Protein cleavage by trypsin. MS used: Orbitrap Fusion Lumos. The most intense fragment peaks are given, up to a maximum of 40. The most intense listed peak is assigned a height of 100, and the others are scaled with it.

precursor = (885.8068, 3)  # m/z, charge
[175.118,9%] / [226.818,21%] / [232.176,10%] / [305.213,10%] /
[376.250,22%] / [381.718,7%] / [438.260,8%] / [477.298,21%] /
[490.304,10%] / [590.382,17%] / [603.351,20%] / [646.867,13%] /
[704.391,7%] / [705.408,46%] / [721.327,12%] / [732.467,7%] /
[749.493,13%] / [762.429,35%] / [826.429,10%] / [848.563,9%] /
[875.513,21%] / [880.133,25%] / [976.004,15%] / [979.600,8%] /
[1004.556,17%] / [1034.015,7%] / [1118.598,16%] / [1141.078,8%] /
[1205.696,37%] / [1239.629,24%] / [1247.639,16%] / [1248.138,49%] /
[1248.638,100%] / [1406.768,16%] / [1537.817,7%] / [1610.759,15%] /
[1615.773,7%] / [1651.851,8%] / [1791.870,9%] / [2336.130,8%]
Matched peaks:
175.118	y1
749.493	y4
848.563	y5
979.600	y6
490.304	y6++
1205.696	y8
603.351	y8++
646.867	y9++
1406.768	y10
1537.817	y11
1651.851	y12
826.429	y12++
976.004	y15++
376.250	b1
477.298	b2
590.382	b3
705.408	b4
762.429	b5
875.513	b6
1004.556	b7
1118.598	b8
732.467	y4-NH3
880.133	p-NH3+++
305.213	cleaved tag
Proposed peptide: [TMTpro]-ATIDGLENMNSPEMVAAK[TMTpro]R
Assignment confidence: 99%
Also possible: none found
Mass error: -1.2 ppm
Bond coverage: 15 of 18